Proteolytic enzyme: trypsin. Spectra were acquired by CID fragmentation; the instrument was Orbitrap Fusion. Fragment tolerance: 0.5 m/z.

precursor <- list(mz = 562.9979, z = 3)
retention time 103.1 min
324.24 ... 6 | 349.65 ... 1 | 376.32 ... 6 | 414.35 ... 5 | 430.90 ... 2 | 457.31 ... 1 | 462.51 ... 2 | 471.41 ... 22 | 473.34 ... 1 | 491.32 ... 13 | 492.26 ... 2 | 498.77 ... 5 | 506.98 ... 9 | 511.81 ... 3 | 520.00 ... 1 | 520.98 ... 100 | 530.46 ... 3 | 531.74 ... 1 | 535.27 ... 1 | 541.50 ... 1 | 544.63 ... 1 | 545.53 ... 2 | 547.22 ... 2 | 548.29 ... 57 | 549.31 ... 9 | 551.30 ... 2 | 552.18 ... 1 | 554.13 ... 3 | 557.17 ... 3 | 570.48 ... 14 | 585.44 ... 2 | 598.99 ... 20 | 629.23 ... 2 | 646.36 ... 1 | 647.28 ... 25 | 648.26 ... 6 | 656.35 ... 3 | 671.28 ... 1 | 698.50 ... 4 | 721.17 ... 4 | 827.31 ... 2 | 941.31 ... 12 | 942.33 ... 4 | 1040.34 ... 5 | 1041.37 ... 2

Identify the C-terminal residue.
Lysine (K)

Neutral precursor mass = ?
Mass (neutral) 1685.972 Da, computed as (m/z − 1.00728) × 3.

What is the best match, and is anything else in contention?
- [TMT6plex]-QLNLENVVGDK[TMT6plex]	firm, 99%

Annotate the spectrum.
324.24 is y4++, 376.32 is y1, 414.35 is b5++, 430.90 is y6++, 471.41 is b6++ or b2, 491.32 is y2, 492.26 is y2 isotope, 511.81 is b7-H2O++, 520.98 is b7++, 530.46 is y3-H2O, 548.29 is y3, 549.31 is y3 isotope, 570.48 is b8++, 585.44 is b3, 598.99 is b9++, 647.28 is y4, 648.26 is y4 isotope, 698.50 is b4, 827.31 is b5, 941.31 is b6, 942.33 is b6 isotope

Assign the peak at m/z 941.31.
The ion observed at m/z 941.31 is b6. It represents the first 6 residues (QLNLEN), charge 1+.

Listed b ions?
b3, b4, b5, b6, b7, b8 and b9.

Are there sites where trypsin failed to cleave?
Missed cleavages: none.